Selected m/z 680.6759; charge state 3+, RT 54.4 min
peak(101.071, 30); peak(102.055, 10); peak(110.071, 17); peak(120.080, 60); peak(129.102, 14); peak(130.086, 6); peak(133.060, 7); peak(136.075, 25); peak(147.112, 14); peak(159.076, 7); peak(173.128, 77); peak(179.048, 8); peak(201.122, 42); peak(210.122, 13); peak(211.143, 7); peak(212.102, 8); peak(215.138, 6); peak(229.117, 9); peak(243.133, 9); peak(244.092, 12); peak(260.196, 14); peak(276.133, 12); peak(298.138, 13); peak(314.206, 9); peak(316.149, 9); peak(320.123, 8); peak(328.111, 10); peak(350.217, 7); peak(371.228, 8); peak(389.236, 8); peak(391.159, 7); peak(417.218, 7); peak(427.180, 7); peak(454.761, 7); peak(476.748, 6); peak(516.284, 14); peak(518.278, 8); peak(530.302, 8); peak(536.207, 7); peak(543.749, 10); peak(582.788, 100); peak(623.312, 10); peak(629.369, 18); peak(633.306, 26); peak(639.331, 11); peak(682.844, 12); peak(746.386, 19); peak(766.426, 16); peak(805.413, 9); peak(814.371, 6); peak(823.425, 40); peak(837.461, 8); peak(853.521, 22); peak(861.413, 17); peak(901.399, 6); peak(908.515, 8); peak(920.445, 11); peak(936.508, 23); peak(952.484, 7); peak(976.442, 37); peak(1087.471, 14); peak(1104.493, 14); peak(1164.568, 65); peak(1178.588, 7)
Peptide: SLIVHTDGIQDDLDEELK, 99%
Mods: none
Share of listed intensity explained: 50%
Cleavages seen: 13 of 17
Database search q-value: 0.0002
Source protein: Scaffold attachment factor B1-like isoform X1 (LOC116296390, A0A6P8I6C1)
Precursor neutral mass: 2039.006 Da
Cleavage: one end was not made by the enzyme
Ions assigned: 101.071 imm Q | 102.055 imm E | 110.071 imm H | 129.102 y(1)-H2O | 130.086 y(1)-NH3 | 147.112 y(1) | 173.128 a(2) | 201.122 b(2) | 215.138 int(EL-CO) | 229.117 int(DL) | 243.133 int(EL) | 244.092 int(QD) | 260.196 y(2) | 314.206 b(3) | 350.217 int(IVH) | 371.228 y(3)-H2O | 389.236 y(3) | 518.278 y(4) | 543.749 y(9)-H2O(2+) | 633.306 y(5) | 746.386 y(6) | 805.413 b(8)-H2O | 814.371 y(14)(2+) | 823.425 b(8) | 861.413 y(7) | 908.515 a(9) | 920.445 y(16)(2+) | 936.508 b(9) | 976.442 y(8) | 1087.471 y(9)-NH3 | 1104.493 y(9)

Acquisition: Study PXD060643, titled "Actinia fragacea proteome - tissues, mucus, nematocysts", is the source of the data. The biological source of the sample is Actinia fragacea. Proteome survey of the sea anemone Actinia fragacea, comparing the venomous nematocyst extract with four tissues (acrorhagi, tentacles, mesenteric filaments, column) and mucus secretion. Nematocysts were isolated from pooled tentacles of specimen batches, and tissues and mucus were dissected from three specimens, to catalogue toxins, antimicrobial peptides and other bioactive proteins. Sample conditions: extract: SDT buffer protein extract, trypsin digest. Protein digestion was performed with trypsin. Fragmentation by HCD; spectra measured on Q Exactive HF.